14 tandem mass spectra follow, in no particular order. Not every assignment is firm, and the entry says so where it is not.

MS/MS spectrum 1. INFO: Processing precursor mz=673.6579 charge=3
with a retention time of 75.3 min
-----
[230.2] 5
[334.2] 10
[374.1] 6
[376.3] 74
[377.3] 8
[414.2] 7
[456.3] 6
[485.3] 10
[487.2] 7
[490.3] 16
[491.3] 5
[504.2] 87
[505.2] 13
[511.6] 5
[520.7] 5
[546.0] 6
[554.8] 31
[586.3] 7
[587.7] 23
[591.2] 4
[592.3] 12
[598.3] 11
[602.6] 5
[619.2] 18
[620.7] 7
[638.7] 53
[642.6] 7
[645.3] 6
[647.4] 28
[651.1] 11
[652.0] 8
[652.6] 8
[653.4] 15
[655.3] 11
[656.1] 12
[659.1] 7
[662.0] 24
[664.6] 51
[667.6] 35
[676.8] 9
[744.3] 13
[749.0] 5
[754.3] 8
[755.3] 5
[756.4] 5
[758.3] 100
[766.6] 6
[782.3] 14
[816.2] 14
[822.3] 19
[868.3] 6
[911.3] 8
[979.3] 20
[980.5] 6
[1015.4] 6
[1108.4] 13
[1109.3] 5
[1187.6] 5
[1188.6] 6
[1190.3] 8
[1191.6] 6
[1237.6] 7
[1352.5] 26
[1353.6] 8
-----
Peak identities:
ion	m/z
y(1) +K[TMT6plex]	376.3
y(2) +Q	504.2
y(3)++ +Y	334.2
y(4) +D	782.3
y(5) +E	911.3
y(5)++	456.3
y(6)++ +E	520.7
b(5)	816.2
b(6) +Y	979.3
b(6)++	490.3
b(7) +E	1108.4
b(7)++	554.8
b(8)++ +E	619.2
b(9) +D	1352.5
b(9)++	676.8
b(10)++ +Y	758.3
b(11)++ +Q	822.3
y(2)-NH3	487.2
y(6)-H2O++	511.6
p-H2O+++	667.6
y(1) M+1	377.3
y(2) M+1	505.2
b(6) M+1	980.5
b(7) M+1	1109.3
b(9) M+1	1353.6
Leading candidate: [TMT6plex]-N[Deamidated]EIDNYEEDYQK[TMT6plex] (prob. 50%); else [TMT6plex]-NEIDN[Deamidated]YEEDYQK[TMT6plex] (prob. 45%)
Protein: Spectrin beta chain, non-erythrocytic 1 (Sptbn1, Q62261); Organism: Mus musculus; Neutral mass: 2017.952 Da

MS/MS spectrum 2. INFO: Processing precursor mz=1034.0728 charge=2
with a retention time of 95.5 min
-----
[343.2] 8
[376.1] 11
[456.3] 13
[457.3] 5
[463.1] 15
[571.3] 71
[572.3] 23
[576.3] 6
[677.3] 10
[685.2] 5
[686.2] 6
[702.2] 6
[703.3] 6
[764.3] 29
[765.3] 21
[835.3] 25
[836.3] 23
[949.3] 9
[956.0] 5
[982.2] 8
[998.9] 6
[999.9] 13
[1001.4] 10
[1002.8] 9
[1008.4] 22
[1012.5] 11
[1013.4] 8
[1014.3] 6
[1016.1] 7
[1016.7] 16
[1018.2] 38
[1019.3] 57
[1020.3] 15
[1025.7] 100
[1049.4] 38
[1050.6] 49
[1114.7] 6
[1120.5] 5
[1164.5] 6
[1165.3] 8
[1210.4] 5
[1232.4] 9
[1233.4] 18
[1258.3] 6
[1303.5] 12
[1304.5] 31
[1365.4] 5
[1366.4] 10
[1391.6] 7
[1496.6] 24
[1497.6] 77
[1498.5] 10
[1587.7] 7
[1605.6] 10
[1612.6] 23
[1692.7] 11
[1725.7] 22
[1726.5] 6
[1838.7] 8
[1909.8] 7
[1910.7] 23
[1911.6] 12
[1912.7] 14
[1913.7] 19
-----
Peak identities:
ion	m/z
y(1) +K[TMT6plex]	376.1
y(2) +S	463.1
y(3) +L	576.3
y(4) +T	677.3
y(5) +S	764.3
y(6) +A	835.3
y(8) +TL	1049.4
y(9) +D	1164.5
y(11) +NW[Dioxidation]	1496.6
b(1) +[TMT6plex]-L	343.2
b(2) +L	456.3
b(3) +D	571.3
b(4) +N	685.2
b(6) +W[Dioxidation]D	1018.2
b(8) +TL	1232.4
b(9) +A	1303.5
y(10)-NH3	1365.4
b(6)-NH3	1001.4
b(12)-NH3	1587.7
b(2) M+1	457.3
b(3) M+1	572.3
Leading candidate: [TMT6plex]-LLDNW[Dioxidation]DTLASTLSK[TMT6plex] (prob. 90%)
Calculated monoisotopic mass: 2066.1301 Da; Error: +0.4 ppm; Protein: Apolipoprotein A-I (APOA1, P15497); Organism: Bos taurus; Neutral mass: 2066.131 Da; Order not fixed by the main ion series: T7-L8

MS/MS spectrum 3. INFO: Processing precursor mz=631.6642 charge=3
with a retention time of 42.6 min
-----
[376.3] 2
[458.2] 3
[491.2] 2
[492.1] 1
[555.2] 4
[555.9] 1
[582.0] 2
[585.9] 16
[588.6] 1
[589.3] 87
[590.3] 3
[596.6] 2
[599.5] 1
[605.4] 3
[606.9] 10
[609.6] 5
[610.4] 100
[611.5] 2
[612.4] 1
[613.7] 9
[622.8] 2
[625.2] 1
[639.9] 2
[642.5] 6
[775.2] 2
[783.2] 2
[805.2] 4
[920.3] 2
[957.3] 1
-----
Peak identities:
ion	m/z
y(1) +K[TMT6plex]	376.3
y(2) +D	491.2
y(3) +N	605.4
y(11)++	775.2
Leading candidate: [TMT6plex]-NQVVIPSC[Carbamidomethyl]C[Carbamidomethyl]NDK[TMT6plex] with an M+1 precursor (prob. 80%)
Neutral mass: 1891.971 Da (M+1 peak)

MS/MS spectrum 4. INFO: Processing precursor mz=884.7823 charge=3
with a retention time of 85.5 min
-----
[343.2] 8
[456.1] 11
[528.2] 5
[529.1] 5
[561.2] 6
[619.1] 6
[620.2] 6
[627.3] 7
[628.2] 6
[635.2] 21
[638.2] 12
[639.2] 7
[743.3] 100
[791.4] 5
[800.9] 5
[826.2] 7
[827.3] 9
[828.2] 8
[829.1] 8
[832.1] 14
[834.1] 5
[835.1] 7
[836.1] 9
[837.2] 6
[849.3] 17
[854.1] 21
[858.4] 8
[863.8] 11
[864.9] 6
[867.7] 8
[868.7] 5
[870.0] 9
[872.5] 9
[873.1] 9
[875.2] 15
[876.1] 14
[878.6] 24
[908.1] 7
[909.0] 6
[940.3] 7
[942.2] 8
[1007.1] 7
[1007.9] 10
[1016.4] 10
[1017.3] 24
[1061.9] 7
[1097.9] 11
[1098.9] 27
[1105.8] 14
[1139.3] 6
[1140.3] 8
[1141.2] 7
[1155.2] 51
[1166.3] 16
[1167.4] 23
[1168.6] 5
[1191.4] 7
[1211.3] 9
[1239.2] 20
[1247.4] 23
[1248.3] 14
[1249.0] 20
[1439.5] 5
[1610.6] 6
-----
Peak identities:
ion	m/z
y(6)	638.2
y(12)++	635.2
y(14)++ +SE	743.3
y(17)++ +GSD	872.5
y(18)++ +A	908.1
y(20)++ +GC[Carbamidomethyl]	1016.4
y(21)++ +Y	1097.9
b(1) +[TMT6plex]-L	343.2
b(2) +L	456.1
b(3) +Y	619.1
b(5) +GC[Carbamidomethyl]	836.1
b(9)	1166.3
y(15)-H2O++	791.4
y(17)-NH3++ or y(17)-H2O++	863.8
y(20)-NH3++ or y(20)-H2O++	1007.9
b(5) M+1	837.2
Leading candidate: [TMT6plex]-LLYGC[Carbamidomethyl]AGSDSEC[Carbamidomethyl]SAVGRPVPLGR with an M+2 precursor (prob. 85%)
Calculated monoisotopic mass: 2649.3206 Da; Protein: Dapper homolog 3 (Dact3, Q0PHV7); Organism: Mus musculus; Neutral mass: 2651.325 Da (M+2 peak); Order not fixed by the main ion series: G4-C5, G7-D9, S10-E11, C12-R17, P18-R23

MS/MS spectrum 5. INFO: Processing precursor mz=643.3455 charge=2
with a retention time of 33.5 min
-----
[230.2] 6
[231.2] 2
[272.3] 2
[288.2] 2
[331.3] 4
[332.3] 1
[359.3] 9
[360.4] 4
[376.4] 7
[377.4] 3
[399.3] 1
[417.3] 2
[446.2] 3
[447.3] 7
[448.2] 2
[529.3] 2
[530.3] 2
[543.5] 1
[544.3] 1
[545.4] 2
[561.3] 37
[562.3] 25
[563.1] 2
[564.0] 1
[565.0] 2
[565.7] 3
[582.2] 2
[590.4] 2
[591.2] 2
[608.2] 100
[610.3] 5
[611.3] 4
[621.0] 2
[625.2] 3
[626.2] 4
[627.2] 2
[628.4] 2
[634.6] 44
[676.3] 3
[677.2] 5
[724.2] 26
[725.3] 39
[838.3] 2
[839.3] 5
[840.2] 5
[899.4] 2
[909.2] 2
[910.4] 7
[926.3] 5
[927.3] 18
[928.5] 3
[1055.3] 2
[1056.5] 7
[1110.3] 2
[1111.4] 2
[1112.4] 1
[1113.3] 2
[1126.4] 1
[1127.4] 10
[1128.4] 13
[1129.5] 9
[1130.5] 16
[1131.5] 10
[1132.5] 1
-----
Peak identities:
ion	m/z
y(1) +K[TMT6plex]	376.4
y(2) +A	447.3
y(3) +N	561.3
y(4) +D	676.3
y(5) +Y	839.3
y(6) +S	926.3
b(2) +[TMT6plex]-ES	446.2
b(4) +YD	724.2
b(5) +N	838.3
b(3)-H2O	591.2
a(1)	331.3
b(1) or y(1)-NH3	359.3
y(1) M+1	377.4
y(2) M+1	448.2
Leading candidate: [TMT6plex]-ESYDNAK[TMT6plex] with an M+1 precursor (prob. 95%)
Calculated monoisotopic mass: 1283.6763 Da; Protein: Attractin-like protein 1 (Atrnl1, Q6A051); Organism: Mus musculus; Neutral mass: 1284.676 Da (M+1 peak); Order not fixed by the main ion series: none

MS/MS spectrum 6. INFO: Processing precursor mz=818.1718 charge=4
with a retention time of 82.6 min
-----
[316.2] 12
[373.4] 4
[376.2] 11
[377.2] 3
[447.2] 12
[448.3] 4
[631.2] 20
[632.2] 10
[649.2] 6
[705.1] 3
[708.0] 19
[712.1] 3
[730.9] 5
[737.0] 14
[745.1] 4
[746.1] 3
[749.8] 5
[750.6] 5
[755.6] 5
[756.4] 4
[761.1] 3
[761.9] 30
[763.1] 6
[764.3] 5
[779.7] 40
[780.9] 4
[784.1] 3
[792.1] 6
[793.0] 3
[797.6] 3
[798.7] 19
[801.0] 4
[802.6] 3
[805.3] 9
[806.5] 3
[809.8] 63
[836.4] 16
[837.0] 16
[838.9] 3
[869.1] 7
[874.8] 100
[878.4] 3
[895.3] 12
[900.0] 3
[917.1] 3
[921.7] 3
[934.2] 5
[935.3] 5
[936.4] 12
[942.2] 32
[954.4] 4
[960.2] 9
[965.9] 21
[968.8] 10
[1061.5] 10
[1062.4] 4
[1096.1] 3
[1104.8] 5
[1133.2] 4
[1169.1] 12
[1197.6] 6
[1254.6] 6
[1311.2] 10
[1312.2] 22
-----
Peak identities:
ion	m/z
y(1) +K[TMT6plex]	376.2
y(2) +A	447.2
b(14)++	895.3
b(15)++ +F	968.8
b(17)++ +GQ	1061.5
b(18)++ +S	1104.8
b(18)+++	737.0
b(19)++ +G	1133.2
b(20)++ +A	1169.1
b(20)+++	779.7
b(21)+++ +G	798.7
b(24)+++ +NNW[Oxidation]	942.2
b(11)++ or b(17)+++	708.0
y(21)+++ or b(23)+++	874.8
y(21)++ or b(23)++	1311.2
y(1) M+1	377.2
y(2) M+1	448.3
Leading candidate: [TMT6plex]-SGAFGHLFRPDNFIFGQSGAGNNW[Oxidation]AK[TMT6plex] (prob. 70%)
Neutral mass: 3268.658 Da

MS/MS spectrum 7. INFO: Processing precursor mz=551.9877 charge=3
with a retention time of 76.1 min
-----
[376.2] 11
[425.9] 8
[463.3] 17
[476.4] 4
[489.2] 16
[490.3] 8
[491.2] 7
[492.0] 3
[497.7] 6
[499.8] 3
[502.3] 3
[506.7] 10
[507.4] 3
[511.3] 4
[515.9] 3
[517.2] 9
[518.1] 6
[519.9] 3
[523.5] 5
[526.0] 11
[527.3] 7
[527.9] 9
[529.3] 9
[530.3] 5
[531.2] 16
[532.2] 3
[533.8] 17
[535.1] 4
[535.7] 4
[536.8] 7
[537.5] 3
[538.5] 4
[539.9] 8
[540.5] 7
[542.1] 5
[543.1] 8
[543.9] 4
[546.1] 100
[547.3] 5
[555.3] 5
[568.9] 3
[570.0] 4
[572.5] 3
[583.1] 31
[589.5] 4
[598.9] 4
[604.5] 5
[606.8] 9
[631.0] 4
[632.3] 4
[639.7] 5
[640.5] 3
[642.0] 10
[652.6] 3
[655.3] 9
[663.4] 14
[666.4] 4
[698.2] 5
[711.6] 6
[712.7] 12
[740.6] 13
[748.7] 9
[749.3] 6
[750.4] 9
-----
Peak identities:
ion	m/z
y(8)++	463.3
y(9)++ +S	506.7
y(10)+++ +L	376.2
y(11)++ +S	606.8
y(12)++ +I	663.4
b(3) +[TMT6plex]-VIS	529.3
b(10)++	655.3
b(12)++ +IG	740.6
p-H2O+++	546.1
Leading candidate: [TMT6plex]-VISLSGEH[Carbamidomethyl]SIIGR (prob. 70%)
Neutral mass: 1652.941 Da

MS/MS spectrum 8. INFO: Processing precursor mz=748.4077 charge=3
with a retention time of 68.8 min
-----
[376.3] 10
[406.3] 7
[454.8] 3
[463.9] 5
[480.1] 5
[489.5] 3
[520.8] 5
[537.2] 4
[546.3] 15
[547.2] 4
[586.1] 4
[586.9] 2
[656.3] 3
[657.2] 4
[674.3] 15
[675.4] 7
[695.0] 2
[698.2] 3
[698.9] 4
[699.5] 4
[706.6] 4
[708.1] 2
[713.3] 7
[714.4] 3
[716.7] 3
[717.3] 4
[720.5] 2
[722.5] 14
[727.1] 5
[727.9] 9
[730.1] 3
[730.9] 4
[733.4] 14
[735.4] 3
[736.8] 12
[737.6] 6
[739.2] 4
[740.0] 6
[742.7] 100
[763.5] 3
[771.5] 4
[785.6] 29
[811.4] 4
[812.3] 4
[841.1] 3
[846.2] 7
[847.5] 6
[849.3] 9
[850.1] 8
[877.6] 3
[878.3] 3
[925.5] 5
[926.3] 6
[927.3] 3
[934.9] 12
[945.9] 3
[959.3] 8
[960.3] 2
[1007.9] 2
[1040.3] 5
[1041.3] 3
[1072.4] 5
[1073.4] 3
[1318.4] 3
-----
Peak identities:
ion	m/z
y(1) +K[TMT6plex]	376.3
y(3) +GI	546.3
y(4) +Q	674.3
y(5) +H	811.4
y(6) +N[Deamidated]	926.3
y(7) +N	1040.3
y(8)++ +M	586.1
b(5)	717.3
b(6) +E	846.2
b(7) +L	959.3
b(8) +L	1072.4
b(12)++	785.6
b(13)++ +Q	849.3
b(15)++ +GI	934.9
y(4)-NH3	657.2
p-H2O+++	742.7
y(3) M+1	547.2
y(4) M+1	675.4
y(6) M+1	927.3
b(7) M+1	960.3
y(7) M+1	1041.3
b(8) M+1	1073.4
Leading candidate: [TMT6plex]-DVSSVELLMNN[Deamidated]HQGIK[TMT6plex] (prob. 50%); else [TMT6plex]-DVSSVELLMN[Deamidated]NHQGIK[TMT6plex] (prob. 45%)
Protein: Spectrin beta chain, non-erythrocytic 1 (Sptbn1, Q62261); Organism: Mus musculus; Neutral mass: 2242.201 Da

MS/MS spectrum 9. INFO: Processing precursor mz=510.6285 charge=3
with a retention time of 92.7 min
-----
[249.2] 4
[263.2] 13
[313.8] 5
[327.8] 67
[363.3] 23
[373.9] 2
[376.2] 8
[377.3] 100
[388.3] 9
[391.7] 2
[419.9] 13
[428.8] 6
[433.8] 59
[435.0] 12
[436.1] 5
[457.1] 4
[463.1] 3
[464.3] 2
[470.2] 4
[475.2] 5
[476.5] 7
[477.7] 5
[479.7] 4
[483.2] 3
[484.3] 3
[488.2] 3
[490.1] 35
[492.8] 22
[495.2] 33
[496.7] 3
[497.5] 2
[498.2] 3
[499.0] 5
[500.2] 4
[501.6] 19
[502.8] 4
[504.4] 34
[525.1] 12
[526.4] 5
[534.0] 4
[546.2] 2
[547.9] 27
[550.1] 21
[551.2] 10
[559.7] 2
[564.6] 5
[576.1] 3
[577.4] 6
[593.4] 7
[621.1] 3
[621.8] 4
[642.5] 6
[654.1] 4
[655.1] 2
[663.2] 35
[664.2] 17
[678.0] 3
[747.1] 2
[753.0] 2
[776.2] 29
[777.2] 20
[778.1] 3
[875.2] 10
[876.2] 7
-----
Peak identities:
ion	m/z
y(4)	550.1
y(5) +L	663.2
y(6) +I	776.2
y(7) +V	875.2
b(3) +[TMT6plex]-SAH	525.1
b(3)++	263.2
b(4) +E	654.1
b(4)++	327.8
b(5)++ +V	377.3
b(6)++ +I	433.8
b(7)++ +L	490.1
b(8)++ +D	547.9
b(2) or y(6)++	388.3
p-H2O+++	504.4
y(4) M+1	551.2
b(4) M+1	655.1
y(5) M+1	664.2
y(7) M+1	876.2
Leading candidate: [TMT6plex]-SAHEVILDFIR with an M+1 precursor (prob. 99%)
Calculated monoisotopic mass: 1527.8612 Da; Protein: Protein spire homolog 1 (Spire1, Q52KF3); Organism: Mus musculus; Neutral mass: 1528.864 Da (M+1 peak); Order not fixed by the main ion series: S1-H3, F9-R11

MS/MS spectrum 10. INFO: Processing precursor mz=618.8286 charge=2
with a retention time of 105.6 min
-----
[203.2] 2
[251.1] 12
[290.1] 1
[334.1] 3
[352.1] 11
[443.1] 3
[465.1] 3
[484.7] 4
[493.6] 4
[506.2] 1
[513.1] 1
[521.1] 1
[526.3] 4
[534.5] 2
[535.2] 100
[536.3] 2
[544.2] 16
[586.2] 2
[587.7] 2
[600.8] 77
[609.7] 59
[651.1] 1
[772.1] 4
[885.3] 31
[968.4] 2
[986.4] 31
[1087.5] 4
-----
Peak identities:
ion	m/z
y(2) +TM	251.1
y(3) +T	352.1
y(4) +L	465.1
b(3) +[TMT6plex]-LDQ	586.2
b(5) +WL	885.3
b(6) +T	986.4
b(7) +T	1087.5
y(3)-H2O	334.1
b(6)-H2O	968.4
p-H2O++	609.7
Leading candidate: [TMT6plex]-LDQWLTTM (prob. 99%)
Calculated monoisotopic mass: 1235.6423 Da; Error: +0.3 ppm; Neutral mass: 1235.643 Da; Specificity: one end was not made by the enzyme; Order not fixed by the main ion series: L1-Q3

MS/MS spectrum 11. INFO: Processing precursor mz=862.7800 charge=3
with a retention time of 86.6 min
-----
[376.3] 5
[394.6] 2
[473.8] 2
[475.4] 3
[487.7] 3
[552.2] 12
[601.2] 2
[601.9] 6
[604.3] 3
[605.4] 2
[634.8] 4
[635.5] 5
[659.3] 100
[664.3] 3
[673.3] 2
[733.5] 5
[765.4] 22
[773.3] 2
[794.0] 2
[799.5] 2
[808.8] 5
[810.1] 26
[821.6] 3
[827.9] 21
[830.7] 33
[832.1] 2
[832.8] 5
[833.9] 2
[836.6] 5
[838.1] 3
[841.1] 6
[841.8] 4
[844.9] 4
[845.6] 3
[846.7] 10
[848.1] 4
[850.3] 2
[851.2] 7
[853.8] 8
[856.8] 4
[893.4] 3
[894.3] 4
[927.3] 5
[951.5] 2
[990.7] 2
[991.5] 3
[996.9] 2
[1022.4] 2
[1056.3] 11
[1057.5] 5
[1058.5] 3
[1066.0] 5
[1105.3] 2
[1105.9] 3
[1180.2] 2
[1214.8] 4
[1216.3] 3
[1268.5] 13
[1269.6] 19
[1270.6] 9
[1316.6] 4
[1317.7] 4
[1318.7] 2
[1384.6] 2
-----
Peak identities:
ion	m/z
y(1) +K[TMT6plex]	376.3
y(2) +V	475.4
y(3) +E	604.3
y(4) +E	733.5
y(5) +C[Carbamidomethyl]	893.4
y(6) +Y	1056.3
y(8) +PD	1268.5
y(8)++	634.8
b(5)++	552.2
b(7) +VD	1316.6
b(7)++	659.3
b(9)++ +PD	765.4
b(10)++ +Y	846.7
y(6) M+1	1057.5
b(7) M+1	1317.7
Leading candidate: [TMT6plex]-K[TMT6plex]AEWEVDPDYC[Carbamidomethyl]EEVK[TMT6plex] with an M+2 precursor (prob. 99%)
Calculated monoisotopic mass: 2583.3135 Da; Protein: Extracellular serine/threonine protein kinase FAM20C (Fam20c, Q5MJS3); Organism: Mus musculus; Neutral mass: 2585.318 Da (M+2 peak); Order not fixed by the main ion series: K1-E5, V6-D7, P8-D9

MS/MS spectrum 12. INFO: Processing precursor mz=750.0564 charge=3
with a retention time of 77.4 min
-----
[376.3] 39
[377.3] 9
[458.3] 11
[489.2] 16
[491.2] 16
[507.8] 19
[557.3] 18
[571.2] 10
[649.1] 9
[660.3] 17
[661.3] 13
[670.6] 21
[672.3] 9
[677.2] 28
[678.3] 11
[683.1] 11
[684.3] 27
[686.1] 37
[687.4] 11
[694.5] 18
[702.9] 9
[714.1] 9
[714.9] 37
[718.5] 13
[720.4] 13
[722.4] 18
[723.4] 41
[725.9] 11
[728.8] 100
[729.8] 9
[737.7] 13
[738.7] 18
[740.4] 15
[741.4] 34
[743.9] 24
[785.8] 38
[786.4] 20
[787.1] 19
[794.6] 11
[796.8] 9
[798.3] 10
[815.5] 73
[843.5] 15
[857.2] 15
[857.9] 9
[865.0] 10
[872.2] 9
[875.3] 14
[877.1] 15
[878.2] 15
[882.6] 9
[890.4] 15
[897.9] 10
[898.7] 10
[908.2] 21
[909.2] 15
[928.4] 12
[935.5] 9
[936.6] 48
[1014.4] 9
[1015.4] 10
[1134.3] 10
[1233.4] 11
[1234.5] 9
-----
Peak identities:
ion	m/z
y(1) +K[TMT6plex]	376.3
y(2) +D	491.2
y(3) +W	677.2
y(5) +EA	877.1
y(6) +H	1014.4
y(6)++	507.8
y(7)++ +V	557.3
y(9)++ +PE	670.6
y(11)++ +FT	794.6
b(4)	660.3
b(6) +FT	908.2
b(8) +PE	1134.3
b(9) +V	1233.4
b(10)++ +H	686.1
b(12)++ +EA	785.8
b(14)++ +WD	936.6
b(6)-H2O	890.4
b(11)-H2O++	741.4
p-H2O+++	743.9
y(3) M+1	678.3
b(6) M+1	909.2
b(9) M+1	1234.5
Leading candidate: [TMT6plex]-FPADFTPEVHEAWDK[TMT6plex] with an M+1 precursor (prob. 99%)
Calculated monoisotopic mass: 2246.1414 Da; Neutral mass: 2247.147 Da (M+1 peak); Order not fixed by the main ion series: F1-D4, F5-T6, P7-E8, E11-A12

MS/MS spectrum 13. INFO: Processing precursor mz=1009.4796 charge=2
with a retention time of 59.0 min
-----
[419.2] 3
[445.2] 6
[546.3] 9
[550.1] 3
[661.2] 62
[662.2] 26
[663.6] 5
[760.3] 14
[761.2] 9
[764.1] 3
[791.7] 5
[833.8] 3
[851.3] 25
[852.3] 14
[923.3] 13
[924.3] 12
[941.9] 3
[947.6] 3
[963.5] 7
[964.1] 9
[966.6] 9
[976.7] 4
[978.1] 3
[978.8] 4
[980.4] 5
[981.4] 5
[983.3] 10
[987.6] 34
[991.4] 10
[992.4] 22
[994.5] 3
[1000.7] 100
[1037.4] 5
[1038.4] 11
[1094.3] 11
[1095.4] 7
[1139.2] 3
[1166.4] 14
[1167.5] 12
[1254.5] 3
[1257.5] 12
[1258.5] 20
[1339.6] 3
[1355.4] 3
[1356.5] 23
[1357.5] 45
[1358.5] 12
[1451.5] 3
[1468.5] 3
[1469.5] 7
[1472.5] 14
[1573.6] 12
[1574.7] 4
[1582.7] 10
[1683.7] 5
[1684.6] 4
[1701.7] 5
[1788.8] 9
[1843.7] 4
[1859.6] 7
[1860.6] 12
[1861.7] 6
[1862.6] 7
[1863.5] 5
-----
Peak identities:
ion	m/z
y(7)	851.3
y(8) +E	980.4
y(10) +YN[Deamidated]	1258.5
y(11) +V	1357.5
y(12) +D	1472.5
y(13) +T	1573.6
y(14) +Q	1701.7
b(2) +[TMT6plex]-SQ	445.2
b(3) +T	546.3
b(4) +D	661.2
b(5) +V	760.3
b(6) +Y	923.3
b(7) +N[Deamidated]	1038.4
b(8) +E	1167.5
b(9) +S	1254.5
b(10) +T	1355.4
b(11) +N	1469.5
b(12) +L	1582.7
b(14) +TC[Carbamidomethyl]	1843.7
y(3)-NH3	419.2
y(11)-H2O	1339.6
b(11)-H2O	1451.5
p-H2O++	1000.7
b(4) M+1	662.2
b(5) M+1	761.2
y(7) M+1	852.3
y(11) M+1	1358.5
y(13) M+1	1574.7
Leading candidate: [TMT6plex]-SQTDVYN[Deamidated]ESTNLTC[Carbamidomethyl]R (prob. 90%)
Calculated monoisotopic mass: 2016.9261 Da; Error: +9.2 ppm; Protein: Spastin (Spast, Q9QYY8); Organism: Mus musculus; Neutral mass: 2016.945 Da; Order not fixed by the main ion series: T13-C14

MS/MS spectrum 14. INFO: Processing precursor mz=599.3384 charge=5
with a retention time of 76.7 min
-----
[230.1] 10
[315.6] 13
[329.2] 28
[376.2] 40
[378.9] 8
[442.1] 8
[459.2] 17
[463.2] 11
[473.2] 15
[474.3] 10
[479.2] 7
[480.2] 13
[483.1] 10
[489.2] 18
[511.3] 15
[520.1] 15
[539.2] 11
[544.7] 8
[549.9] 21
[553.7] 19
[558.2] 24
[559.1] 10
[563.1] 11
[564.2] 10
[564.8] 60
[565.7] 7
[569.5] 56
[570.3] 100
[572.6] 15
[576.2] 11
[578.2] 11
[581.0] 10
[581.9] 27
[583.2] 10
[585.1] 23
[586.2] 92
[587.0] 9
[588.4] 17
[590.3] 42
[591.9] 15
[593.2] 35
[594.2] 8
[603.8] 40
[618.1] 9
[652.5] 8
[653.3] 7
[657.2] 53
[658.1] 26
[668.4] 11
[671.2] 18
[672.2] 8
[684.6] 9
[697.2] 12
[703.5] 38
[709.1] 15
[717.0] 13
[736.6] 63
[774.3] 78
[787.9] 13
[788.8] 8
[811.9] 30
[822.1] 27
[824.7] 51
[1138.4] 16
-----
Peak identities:
ion	m/z
y(3) +HFR	459.2
y(3)++	230.1
y(4) +V	558.2
y(5) +L	671.2
y(10)++	591.9
y(12)+++ +FK[TMT6plex]	563.1
y(18)+++	787.9
b(3)++ +[TMT6plex]-RED	315.6
b(6)++ +IVD	479.2
b(14)+++	703.5
b(15)+++ +V	736.6
b(16)+++ +L	774.3
b(17)+++ +L	811.9
b(11)+++ or b(8)++	603.8
y(4) M+1	559.1
y(5) M+1	672.2
Leading candidate: [TMT6plex]-REDIVDTM[Oxidation]VFK[TMT6plex]PSDVLLVHFR with an M+2 precursor (prob. 55%); else [TMT6plex]-DQLFPLAK[TMT6plex]EFLDQYYSSIK[TMT6plex] (prob. 15%)
Neutral mass: 2991.656 Da (M+2 peak)

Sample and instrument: Organism of origin: Mus musculus. For digestion, trypsin was used. Acquired with CID fragmentation. Expect fragment mass errors of up to 0.5 m/z.